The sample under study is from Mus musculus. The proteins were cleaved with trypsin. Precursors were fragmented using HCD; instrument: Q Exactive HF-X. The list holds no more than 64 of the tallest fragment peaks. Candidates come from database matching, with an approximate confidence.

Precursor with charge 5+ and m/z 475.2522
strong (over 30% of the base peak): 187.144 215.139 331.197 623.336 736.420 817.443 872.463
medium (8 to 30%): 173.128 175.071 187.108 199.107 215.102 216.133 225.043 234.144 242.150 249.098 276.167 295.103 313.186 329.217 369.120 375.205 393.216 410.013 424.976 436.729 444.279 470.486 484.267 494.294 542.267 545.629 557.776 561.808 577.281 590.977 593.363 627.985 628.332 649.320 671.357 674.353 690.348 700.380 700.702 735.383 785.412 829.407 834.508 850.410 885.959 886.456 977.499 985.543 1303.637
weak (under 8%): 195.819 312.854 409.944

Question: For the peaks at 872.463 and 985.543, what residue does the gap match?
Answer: Here the gap is 113.080, a match for leucine or isoleucine (L/I) with its residue mass of 113.084.

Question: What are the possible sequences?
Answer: VSSSIQHPETALHISGFHLPSK
Confidence in the match: almost certain

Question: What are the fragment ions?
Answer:
b2 187.108
y2-H2O 216.133
y2 234.144
y3-H2O 313.186
y3 331.197
y7++ 393.216
y8++ 436.729
y4 444.279
y9-H2O++ 484.267
y10++ 561.808
y16+++ 590.977
y18+++ 671.357
y19+++ 700.380
b15-H2O++ 785.412
y15++ 817.443
y8 872.463
y16++ 885.959
y16++ isotope 886.456
y9 985.543

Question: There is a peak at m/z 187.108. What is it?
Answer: The peak at m/z 187.108 belongs to b2, i.e. the first 2 residues (VS), charge 1+.